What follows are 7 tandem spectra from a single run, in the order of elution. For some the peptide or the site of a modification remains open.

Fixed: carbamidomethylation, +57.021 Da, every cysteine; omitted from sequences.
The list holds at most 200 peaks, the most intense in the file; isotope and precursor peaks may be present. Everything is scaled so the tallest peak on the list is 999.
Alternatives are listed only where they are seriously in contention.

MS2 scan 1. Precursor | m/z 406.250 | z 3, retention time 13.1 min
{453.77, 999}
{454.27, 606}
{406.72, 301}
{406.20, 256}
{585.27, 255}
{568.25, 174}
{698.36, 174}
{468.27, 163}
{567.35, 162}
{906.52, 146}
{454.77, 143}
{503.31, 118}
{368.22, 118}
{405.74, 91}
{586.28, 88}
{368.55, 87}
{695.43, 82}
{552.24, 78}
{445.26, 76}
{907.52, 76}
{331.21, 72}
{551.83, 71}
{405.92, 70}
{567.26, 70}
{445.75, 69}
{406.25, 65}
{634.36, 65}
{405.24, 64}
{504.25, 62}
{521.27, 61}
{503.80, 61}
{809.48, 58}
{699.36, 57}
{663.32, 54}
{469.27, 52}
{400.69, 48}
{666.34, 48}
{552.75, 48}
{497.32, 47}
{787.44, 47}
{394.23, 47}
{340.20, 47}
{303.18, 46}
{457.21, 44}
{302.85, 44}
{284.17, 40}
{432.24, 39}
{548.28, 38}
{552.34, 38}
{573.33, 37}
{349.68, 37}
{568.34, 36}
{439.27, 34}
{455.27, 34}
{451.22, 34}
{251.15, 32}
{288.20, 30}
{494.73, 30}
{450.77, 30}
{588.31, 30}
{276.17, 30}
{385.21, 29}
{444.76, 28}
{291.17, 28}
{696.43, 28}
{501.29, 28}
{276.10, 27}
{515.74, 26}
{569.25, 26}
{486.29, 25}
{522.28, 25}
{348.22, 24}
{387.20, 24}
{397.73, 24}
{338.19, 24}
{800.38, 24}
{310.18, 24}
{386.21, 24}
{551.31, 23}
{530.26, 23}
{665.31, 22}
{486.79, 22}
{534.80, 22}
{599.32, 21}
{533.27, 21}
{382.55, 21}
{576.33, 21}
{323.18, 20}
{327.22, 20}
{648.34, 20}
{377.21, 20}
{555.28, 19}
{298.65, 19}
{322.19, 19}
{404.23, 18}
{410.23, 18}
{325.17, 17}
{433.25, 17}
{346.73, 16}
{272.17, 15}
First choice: LPVPNKVHGVR picked at isotope +1 - very high
Mods: none; Calculated mass: 1214.7248 Da; Precursor neutral mass: 1215.728 Da (M+1 peak)
Fragment annotation: 453.77 = y8 2+ | 454.27 = y8 2+ iso1 | 468.27 = y4 | 906.52 = y8 | 454.77 = y8 2+ iso2 | 368.22 = y10 3+ | 368.55 = y10 3+ iso1 | 695.43 = y6 | 907.52 = y8 iso1 | 331.21 = y3 | 551.83 = y10 2+ | 405.92 = precursor 3+ | 406.25 = precursor 3+ iso1 | 809.48 = y7 | 469.27 = y4 iso1 | 340.20 = internal PNK | 303.18 = y8 3+ iso1 | 302.85 = y8 3+ | 284.17 = y5 2+ | 439.27 = internal VPNK | 455.27 = y8 2+ iso3 | 696.43 = y6 iso1 | 348.22 = y6 2+

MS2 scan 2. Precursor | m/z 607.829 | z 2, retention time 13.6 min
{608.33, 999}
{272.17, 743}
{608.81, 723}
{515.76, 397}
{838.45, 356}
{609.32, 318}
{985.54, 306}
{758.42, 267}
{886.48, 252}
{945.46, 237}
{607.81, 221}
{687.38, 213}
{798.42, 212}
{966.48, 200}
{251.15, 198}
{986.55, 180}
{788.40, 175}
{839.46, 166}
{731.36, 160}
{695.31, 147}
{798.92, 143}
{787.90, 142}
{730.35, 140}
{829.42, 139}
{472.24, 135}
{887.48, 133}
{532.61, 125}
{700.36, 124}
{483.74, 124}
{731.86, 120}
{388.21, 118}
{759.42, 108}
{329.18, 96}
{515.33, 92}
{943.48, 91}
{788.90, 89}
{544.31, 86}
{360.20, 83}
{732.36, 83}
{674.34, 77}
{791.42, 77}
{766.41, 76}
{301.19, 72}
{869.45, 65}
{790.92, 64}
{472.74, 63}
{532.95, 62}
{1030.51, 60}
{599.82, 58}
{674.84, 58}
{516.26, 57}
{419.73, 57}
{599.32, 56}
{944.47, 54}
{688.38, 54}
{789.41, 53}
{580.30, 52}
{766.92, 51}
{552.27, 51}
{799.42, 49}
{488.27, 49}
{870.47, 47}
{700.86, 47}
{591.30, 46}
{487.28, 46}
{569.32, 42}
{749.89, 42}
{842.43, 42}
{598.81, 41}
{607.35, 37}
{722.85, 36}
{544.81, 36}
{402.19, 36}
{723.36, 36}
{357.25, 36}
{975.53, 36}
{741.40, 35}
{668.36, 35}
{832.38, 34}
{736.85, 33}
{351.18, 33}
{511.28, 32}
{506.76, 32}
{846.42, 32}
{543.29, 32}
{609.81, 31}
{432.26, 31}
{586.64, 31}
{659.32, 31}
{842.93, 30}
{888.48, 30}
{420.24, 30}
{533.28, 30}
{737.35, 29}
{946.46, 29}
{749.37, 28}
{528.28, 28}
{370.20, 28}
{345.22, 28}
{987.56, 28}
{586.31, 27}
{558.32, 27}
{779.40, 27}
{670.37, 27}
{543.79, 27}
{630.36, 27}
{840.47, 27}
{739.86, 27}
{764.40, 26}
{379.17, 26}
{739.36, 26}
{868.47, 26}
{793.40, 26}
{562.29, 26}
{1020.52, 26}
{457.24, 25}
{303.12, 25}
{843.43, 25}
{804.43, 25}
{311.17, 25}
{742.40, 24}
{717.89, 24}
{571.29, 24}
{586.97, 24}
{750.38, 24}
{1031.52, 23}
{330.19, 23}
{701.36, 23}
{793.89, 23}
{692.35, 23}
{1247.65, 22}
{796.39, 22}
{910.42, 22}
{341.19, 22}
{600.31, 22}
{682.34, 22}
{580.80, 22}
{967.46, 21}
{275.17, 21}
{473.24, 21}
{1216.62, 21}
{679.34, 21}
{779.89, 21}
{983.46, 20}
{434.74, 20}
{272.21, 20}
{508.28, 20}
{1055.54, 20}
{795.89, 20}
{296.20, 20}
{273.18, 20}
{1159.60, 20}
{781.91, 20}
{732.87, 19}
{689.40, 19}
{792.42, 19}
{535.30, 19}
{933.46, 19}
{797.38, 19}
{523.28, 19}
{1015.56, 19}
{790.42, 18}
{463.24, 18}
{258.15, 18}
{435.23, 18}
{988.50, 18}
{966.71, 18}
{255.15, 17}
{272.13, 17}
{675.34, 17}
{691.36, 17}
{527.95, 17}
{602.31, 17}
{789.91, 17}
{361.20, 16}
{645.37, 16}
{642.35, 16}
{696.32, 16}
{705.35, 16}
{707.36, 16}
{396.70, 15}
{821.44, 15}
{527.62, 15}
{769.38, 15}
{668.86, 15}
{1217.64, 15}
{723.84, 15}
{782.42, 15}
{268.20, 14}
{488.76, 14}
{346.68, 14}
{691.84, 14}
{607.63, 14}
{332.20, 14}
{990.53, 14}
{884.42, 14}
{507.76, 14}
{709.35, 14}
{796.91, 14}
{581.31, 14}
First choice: TQVQAGDAVVAR - very high
Mods: none; Calculated mass: 1213.6415 Da; Precursor neutral mass: 1213.643 Da; Peptide ends: one end was not made by the enzyme
Fragment annotation: 985.54 = y10 | 758.42 = y8 | 886.48 = y9 | 687.38 = y7 | 986.55 = y10 iso1 | 887.48 = y9 iso1 | 759.42 = y8 iso1 | 329.18 = b3 | 515.33 = y5 | 301.19 = a3 | 869.45 = y9-NH3 | 688.38 = y7 iso1 | 870.47 = y9-NH3 iso1 | 888.48 = y9 iso2 | 528.28 = b5 | 345.22 = y3 | 987.56 = y10 iso2 | 630.36 = y6 | 868.47 = y9-H2O | 457.24 = b4 | 311.17 = b3-H2O | 330.19 = b3 iso1 | 434.74 = y9-H2O 2+ | 435.23 = y9-H2O 2+ iso1

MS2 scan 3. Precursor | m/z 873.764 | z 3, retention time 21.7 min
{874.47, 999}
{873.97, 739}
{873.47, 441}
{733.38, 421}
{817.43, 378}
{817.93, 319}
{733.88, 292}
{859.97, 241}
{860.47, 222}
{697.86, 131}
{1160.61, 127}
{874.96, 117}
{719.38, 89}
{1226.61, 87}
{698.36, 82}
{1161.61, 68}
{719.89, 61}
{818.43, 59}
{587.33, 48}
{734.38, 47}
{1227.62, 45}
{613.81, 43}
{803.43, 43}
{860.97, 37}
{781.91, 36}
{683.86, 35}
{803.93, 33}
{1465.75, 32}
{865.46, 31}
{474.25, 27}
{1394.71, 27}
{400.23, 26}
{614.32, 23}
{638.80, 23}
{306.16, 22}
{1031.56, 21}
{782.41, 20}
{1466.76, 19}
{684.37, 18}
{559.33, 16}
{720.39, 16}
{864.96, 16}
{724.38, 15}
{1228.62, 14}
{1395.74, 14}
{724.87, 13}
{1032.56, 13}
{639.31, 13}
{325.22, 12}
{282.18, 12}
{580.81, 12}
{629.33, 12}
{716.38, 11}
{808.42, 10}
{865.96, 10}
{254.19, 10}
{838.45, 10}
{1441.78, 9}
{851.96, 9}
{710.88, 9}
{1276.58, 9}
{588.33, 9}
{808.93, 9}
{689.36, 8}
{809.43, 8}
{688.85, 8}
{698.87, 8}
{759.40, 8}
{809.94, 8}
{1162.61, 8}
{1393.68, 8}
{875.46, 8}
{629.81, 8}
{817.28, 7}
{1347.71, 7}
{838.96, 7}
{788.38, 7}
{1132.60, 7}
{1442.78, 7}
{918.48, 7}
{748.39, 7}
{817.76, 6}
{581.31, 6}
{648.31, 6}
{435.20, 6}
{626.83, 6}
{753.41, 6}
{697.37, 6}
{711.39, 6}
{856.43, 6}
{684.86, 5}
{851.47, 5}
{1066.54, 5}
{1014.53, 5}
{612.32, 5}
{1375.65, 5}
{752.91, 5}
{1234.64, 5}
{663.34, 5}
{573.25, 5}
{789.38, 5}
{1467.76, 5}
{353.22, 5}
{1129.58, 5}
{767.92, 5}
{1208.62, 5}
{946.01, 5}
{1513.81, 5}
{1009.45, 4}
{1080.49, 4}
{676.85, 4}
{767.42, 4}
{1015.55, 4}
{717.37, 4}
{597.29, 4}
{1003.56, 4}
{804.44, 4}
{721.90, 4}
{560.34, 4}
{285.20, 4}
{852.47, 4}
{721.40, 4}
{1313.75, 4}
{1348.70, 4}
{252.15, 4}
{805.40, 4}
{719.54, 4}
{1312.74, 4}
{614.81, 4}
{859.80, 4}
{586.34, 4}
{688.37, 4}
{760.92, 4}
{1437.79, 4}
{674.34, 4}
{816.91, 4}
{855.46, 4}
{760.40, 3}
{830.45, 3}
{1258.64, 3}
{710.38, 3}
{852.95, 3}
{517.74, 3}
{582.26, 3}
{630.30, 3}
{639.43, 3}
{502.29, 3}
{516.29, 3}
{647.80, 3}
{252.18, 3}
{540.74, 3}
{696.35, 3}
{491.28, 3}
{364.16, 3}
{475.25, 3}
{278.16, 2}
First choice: GSAVNHDGPSSALTVPN[Deamidated]GDAQQQVLR - low
Precursor neutral mass: 2618.270 Da
Fragment annotation: 1226.61 = y11 | 1227.62 = y11 iso1 | 613.81 = y11 2+ | 614.32 = y11 2+ iso1 | 638.80 = b14-H2O 2+ | 1228.62 = y11 iso2 | 639.31 = b14-H2O 2+ iso1 | 1276.58 = b14-H2O | 1393.68 = b15 | 1014.53 = y9 | 1375.65 = b15-H2O | 663.34 = y12 2+ | 1129.58 = y10 | 1208.62 = y11-H2O | 1009.45 = b11 | 1080.49 = b12 | 597.29 = b13 2+ | 647.80 = b14 2+ | 540.74 = b12 2+

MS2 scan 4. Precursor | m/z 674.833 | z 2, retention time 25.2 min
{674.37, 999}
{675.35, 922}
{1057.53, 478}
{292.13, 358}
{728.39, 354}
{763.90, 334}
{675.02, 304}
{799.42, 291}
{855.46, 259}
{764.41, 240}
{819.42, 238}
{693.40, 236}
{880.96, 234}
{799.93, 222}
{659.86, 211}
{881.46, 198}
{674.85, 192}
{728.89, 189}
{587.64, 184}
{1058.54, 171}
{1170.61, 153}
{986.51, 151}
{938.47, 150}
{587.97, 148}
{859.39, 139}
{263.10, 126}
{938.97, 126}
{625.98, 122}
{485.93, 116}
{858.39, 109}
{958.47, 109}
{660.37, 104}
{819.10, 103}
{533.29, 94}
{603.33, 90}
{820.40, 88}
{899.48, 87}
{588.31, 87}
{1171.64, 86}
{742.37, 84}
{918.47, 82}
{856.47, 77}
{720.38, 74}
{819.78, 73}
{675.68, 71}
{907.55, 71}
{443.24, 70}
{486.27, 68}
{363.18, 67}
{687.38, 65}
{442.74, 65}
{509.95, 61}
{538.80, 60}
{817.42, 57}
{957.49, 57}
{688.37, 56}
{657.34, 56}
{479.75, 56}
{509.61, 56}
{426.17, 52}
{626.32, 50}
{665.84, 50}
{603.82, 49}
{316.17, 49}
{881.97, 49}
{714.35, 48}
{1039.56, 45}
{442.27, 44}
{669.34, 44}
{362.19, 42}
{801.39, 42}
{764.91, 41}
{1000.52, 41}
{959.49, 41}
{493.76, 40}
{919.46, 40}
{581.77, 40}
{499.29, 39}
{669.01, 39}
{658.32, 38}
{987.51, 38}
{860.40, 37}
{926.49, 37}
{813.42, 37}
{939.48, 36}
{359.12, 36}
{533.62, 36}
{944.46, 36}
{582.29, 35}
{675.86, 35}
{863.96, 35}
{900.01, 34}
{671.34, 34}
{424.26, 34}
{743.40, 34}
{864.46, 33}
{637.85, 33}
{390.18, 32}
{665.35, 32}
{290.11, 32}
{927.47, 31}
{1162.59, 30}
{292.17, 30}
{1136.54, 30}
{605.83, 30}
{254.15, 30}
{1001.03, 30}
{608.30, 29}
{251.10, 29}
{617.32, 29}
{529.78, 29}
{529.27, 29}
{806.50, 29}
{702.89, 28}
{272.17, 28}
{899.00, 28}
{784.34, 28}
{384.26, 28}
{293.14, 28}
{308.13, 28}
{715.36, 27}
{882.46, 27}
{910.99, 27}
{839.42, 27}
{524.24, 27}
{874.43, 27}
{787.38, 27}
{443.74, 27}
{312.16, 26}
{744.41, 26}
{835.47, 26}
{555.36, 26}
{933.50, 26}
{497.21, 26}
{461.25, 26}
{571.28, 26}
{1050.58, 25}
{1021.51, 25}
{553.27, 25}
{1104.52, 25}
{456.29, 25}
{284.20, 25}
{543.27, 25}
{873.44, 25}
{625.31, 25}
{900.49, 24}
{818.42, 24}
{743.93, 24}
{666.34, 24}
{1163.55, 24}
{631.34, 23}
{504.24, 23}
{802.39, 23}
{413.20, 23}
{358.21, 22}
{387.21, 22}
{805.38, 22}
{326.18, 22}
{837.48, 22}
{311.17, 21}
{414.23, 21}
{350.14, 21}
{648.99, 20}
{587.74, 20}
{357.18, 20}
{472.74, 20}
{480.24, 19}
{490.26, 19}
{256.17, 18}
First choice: GKVVDGDAIMAIC - very high
Mods: only the fixed ones; Calculated mass: 1347.6527 Da; Precursor neutral mass: 1347.651 Da; Peptide ends: one end was not made by the enzyme
Fragment annotation: 1057.53 = b11 | 292.13 = y2 | 855.46 = b9 | 1058.54 = b11 iso1 | 1170.61 = b12 | 986.51 = b10 | 742.37 = b8 | 363.18 = b8-NH3 2+ | 665.84 = precursor-H2O 2+ | 316.17 = internal AIM | 442.27 = internal KVVD | 493.76 = b10 2+ | 499.29 = b5 | 987.51 = b10 iso1 | 359.12 = internal DGDA | 671.34 = b7 | 529.27 = b11 2+ | 384.26 = b4 | 293.14 = y2 iso1 | 666.34 = precursor-H2O 2+ iso1 | 1163.55 = y11 | 387.21 = internal AIMA

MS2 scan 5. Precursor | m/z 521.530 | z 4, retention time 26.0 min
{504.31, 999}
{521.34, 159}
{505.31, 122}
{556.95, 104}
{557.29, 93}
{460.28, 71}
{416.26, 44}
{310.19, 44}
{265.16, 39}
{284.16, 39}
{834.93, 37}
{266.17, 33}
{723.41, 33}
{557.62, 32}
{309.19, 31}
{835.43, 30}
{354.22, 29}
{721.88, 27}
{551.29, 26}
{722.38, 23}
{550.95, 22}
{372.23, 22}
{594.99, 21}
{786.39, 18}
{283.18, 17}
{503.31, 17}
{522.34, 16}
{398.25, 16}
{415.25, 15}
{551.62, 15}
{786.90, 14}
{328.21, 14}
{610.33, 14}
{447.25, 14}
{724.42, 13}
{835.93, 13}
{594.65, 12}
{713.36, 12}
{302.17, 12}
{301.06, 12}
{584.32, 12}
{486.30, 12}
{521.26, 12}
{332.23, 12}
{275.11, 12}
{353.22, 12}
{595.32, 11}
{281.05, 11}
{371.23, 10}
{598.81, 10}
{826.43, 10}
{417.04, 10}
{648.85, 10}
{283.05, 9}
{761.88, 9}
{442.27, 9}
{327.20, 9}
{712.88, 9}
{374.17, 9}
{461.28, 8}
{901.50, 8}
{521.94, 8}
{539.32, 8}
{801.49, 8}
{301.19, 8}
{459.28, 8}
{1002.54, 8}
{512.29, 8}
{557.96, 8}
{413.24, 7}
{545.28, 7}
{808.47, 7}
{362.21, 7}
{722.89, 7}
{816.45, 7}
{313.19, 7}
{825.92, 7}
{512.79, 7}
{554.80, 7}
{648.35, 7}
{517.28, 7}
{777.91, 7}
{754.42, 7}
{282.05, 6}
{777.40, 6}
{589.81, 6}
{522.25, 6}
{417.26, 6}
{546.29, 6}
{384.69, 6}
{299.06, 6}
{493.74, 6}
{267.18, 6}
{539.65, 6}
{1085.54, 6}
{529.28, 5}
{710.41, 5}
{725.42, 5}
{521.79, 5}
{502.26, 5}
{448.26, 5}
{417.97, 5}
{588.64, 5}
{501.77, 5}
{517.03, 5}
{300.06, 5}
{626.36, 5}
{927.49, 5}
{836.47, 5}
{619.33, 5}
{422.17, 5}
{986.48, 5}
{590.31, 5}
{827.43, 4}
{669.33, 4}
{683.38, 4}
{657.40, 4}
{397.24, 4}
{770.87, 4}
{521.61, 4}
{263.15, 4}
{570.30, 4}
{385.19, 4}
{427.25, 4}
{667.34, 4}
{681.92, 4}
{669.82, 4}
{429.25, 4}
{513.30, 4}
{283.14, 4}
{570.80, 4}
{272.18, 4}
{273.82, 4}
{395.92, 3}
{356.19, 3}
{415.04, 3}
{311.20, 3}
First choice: STILPEFVGHTFAVHN[Deamidated]GKK - high
Mods: deamidation on N16; Calculated mass: 2082.0898 Da; Precursor neutral mass: 2082.091 Da
Fragment annotation: 556.95 = y15 3+ | 557.29 = y15 3+ iso1 | 284.16 = b3-H2O | 834.93 = y15 2+ | 557.62 = y15 3+ iso2 | 835.43 = y15 2+ iso1 | 721.88 = y13 2+ | 722.38 = y13 2+ iso1 | 594.99 = y16 3+ iso1 | 786.39 = y14 2+ | 415.25 = b4 | 447.25 = y4 | 835.93 = y15 2+ iso2 | 594.65 = y16 3+ | 713.36 = y13-NH3 2+ | 302.17 = b3 | 584.32 = y5 | 332.23 = y3 | 598.81 = y11 2+ | 826.43 = y15-NH3 2+ | 648.85 = y12 2+ iso1 | 712.88 = y13-H2O 2+ | 901.50 = y8 | 1002.54 = y9 | 557.96 = y15 3+ iso3 | 722.89 = y13 2+ iso2 | 825.92 = y15-H2O 2+ | 648.35 = y12 2+ | 517.28 = precursor-NH3 4+ | 777.91 = y14-H2O 2+ iso1 | 754.42 = y7 | 777.40 = y14-H2O 2+ | 589.81 = y11-H2O 2+ | 546.29 = b15 3+ | 448.26 = y4 iso1 | 501.77 = y9 2+ | 517.03 = precursor-H2O 4+ | 590.31 = y11-H2O 2+ iso1 | 683.38 = y6 | 397.24 = b4-H2O | 570.30 = y10 2+ | 570.80 = y10 2+ iso1

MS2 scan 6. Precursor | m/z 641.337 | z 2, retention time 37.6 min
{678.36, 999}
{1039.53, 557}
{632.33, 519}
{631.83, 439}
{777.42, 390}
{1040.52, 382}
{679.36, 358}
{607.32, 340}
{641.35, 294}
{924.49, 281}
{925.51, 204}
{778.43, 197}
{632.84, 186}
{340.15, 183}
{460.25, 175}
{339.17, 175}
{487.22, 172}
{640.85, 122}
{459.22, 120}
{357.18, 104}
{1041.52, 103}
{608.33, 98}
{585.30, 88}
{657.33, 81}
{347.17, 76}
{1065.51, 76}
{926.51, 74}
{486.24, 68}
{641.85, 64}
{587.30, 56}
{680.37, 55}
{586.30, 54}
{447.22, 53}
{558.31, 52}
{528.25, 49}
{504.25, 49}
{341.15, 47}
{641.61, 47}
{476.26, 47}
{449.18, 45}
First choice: QLDFVAFLDGR picked at isotope +1 - very high
Mods: none; Calculated mass: 1279.6561 Da; Precursor neutral mass: 1280.659 Da (M+1 peak)
Fragment annotation: 678.36 = y6 | 1039.53 = y9 | 632.33 = precursor-H2O 2+ iso1 | 631.83 = precursor-H2O 2+ | 777.42 = y7 | 679.36 = y6 iso1 | 607.32 = y5 | 924.49 = y8 | 778.43 = y7 iso1 | 632.84 = precursor-H2O 2+ iso2 | 340.15 = b3-NH3 | 460.25 = y4 | 339.17 = b3-H2O | 487.22 = b4-NH3 | 357.18 = b3 | 585.30 = b5-H2O | 347.17 = y3 | 486.24 = b4-H2O | 680.37 = y6 iso2 | 586.30 = b5-H2O iso1 | 447.22 = internal AFLD | 504.25 = b4

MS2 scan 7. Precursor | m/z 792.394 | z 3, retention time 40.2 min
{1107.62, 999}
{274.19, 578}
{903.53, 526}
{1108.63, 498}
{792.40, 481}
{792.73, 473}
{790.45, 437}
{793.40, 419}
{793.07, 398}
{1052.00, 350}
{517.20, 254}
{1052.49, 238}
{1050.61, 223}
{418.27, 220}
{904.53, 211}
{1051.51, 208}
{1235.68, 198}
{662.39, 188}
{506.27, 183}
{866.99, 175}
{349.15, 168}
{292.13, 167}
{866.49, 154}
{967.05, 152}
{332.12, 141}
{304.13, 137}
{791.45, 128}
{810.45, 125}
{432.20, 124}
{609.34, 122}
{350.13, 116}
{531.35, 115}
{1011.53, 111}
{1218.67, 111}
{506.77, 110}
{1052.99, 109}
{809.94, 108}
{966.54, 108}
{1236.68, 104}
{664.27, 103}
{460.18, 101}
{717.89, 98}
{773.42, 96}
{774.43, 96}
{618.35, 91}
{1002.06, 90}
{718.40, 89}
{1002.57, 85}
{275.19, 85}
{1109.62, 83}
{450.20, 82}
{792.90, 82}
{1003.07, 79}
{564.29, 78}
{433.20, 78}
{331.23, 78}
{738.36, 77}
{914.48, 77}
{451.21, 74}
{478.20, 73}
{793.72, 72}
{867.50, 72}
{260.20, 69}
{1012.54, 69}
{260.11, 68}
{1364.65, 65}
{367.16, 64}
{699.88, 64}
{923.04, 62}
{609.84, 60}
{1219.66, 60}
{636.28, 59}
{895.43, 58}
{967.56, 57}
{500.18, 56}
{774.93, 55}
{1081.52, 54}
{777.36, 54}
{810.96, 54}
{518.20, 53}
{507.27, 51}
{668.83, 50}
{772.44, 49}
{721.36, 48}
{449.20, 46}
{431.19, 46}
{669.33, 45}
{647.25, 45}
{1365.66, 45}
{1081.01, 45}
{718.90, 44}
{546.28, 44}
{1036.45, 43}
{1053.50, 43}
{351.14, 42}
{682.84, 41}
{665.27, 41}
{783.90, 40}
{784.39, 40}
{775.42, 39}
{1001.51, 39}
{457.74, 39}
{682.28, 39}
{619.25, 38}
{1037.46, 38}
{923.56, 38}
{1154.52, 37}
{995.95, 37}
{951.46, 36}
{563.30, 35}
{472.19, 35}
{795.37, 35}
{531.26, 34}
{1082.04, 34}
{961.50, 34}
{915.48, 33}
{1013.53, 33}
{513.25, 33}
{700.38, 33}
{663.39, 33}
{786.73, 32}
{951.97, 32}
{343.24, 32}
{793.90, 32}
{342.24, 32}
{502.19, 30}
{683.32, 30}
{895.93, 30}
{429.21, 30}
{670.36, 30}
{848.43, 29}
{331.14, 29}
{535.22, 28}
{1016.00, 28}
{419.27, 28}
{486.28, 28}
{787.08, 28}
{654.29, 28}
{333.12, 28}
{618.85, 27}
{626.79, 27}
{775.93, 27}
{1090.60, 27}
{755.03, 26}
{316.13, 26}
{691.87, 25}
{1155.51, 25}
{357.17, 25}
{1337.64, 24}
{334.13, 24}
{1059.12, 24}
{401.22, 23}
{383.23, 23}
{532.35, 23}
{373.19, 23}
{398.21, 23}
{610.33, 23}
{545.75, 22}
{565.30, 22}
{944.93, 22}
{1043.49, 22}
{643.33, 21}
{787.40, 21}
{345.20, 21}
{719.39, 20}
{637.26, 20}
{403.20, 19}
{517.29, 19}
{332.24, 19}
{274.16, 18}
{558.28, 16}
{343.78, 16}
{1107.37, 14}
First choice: unknown
Precursor neutral mass: 2374.160 Da

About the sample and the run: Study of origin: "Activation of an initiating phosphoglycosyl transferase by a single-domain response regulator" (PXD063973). Organism of origin: Myxococcus xanthus DK 1622. Recorded for this sample: strain: DK1622 background; material: cells. The digesting enzyme was trypsin. Instrument and fragmentation method: Orbitrap Exploris 480, HCD.